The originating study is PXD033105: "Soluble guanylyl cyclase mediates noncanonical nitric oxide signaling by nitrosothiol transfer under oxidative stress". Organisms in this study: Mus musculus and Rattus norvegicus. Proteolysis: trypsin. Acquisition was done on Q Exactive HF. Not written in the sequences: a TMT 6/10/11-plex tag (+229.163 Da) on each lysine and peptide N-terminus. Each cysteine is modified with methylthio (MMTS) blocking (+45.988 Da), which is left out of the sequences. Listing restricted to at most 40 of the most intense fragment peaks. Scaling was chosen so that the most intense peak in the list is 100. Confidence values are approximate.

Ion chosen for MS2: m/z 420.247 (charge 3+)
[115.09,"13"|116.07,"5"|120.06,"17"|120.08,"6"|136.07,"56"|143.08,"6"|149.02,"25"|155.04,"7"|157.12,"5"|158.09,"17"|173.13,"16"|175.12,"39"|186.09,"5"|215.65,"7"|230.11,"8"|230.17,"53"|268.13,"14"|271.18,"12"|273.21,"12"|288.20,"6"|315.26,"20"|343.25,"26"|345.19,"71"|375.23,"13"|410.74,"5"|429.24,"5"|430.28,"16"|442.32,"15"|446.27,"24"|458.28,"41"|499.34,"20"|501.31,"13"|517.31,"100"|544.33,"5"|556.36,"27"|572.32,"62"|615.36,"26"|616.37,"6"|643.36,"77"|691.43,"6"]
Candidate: DINAVAASLR, probability 0.99
Modified residues: only the fixed ones | Calculated mass: 1257.7244 Da | Bonds covered: 9 of 9 | Order taken from the database: none
Interpreted peaks: internal AA-CO at 115.09; internal AA at 143.08; y1-NH3 at 158.09; y1 at 175.12; internal NA at 186.09; internal AAS at 230.11; tag ion at 230.17; y2-NH3 at 271.18; y2 at 288.20; b1 at 345.19; y3 at 375.23; y4-NH3 at 429.24; a2 at 430.28; y4 at 446.27; b2 at 458.28; y5 at 517.31; a3 at 544.33; b3 at 572.32; a4 at 615.36; y6 at 616.37; b4 at 643.36